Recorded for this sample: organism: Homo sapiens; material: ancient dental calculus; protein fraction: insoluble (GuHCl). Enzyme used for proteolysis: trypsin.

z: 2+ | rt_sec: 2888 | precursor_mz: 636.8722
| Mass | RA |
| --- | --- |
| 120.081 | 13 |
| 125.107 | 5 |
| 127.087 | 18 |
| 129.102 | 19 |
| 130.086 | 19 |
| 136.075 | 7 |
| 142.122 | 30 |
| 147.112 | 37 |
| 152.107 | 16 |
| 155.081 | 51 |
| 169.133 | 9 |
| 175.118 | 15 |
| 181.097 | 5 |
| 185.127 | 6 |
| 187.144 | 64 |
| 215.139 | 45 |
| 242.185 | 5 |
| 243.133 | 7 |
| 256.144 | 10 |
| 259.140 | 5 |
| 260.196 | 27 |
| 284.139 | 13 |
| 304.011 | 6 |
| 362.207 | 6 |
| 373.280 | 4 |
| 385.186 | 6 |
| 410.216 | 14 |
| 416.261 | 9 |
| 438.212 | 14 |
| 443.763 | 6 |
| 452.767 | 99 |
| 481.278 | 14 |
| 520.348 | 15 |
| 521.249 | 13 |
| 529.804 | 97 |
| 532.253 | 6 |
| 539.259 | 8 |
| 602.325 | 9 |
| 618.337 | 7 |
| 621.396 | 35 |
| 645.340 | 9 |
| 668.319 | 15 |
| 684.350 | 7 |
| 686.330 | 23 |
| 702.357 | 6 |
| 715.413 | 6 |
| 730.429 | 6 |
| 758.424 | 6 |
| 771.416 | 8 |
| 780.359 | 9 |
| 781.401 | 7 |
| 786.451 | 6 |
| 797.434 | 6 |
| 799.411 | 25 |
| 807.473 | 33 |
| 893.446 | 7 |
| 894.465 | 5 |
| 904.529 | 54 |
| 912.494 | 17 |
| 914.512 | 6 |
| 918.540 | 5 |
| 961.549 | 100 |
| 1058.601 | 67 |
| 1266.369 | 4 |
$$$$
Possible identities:
1. LTPGPWTFILK [0.99]
Mods: none; Molecular formula: C64H97N13O14; Calculated mass: 1271.7278 Da; Precursor mass error: +1.6 ppm; Explained intensity: 75%; Bonds covered: 9 of 10; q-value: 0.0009; Measured neutral mass: 1271.730 Da
Ion assignments:
147.11 y1
260.20 y2
373.28 y3
520.35 y4
621.40 y5
807.47 y6
904.53 y7
452.77 y7++
961.55 y8
481.28 y8++
1058.60 y9
529.80 y9++
215.14 b2
129.10 y1-H2O
130.09 y1-NH3
242.19 y2-H2O
443.76 y7-H2O++
187.14 a2
127.09 internal PG-CO
155.08 internal PG
256.14 internal PW-CO
284.14 internal PW
362.21 internal TFI
385.19 internal PWT
438.21 internal PGPW
532.25 internal PWTF
539.26 internal PGPWT
645.34 internal PWTFI
686.33 internal PGPWTF
758.42 internal PWTFIL
120.08 Imm-F